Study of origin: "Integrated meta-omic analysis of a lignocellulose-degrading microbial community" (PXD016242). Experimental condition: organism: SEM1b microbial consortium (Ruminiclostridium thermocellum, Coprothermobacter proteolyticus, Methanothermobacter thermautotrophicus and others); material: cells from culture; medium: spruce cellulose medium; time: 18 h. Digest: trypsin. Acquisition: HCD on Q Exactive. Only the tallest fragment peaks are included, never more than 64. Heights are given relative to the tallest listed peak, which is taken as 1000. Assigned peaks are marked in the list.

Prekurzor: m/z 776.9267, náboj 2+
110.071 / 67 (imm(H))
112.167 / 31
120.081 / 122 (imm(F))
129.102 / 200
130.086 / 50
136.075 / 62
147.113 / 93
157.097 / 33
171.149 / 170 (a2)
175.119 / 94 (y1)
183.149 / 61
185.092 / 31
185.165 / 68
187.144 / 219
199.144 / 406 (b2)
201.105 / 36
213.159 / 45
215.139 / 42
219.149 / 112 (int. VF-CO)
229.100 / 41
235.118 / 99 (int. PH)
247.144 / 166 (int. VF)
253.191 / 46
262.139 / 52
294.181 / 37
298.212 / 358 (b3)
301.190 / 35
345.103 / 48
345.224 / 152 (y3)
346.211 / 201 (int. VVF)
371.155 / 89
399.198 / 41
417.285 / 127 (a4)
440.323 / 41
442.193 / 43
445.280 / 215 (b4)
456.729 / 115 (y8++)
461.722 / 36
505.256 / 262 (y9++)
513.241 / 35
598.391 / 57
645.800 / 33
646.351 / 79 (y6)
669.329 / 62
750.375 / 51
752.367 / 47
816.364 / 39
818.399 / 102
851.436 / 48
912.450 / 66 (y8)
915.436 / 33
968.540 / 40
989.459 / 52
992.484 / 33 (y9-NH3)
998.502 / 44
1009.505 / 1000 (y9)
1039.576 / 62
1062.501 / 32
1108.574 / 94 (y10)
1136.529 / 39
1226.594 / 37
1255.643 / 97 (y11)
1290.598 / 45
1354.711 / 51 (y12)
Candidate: VVVFVPHESVDAVR
Assignment confidence: confident
Mods: none | Calculated mass: 1551.8409 Da | Share of listed intensity explained: 64% | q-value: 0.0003 | Neutral mass: 1551.839 Da | Residues the ladder does not order: H7-E8, S9-D11, A12-V13
Looks chimeric with: KVVISAPSADAPMFVM[Oxidation]GVNHDK [z=3] - 147.113: y1, 262.139: y2, 399.198: y3, 440.323: b4, 513.241: y4, 598.391: b6, 669.329: y6, 816.364: y7, 915.436: y8, 968.540: b10, 1039.576: b11, 1062.501: y9, 1290.598: y11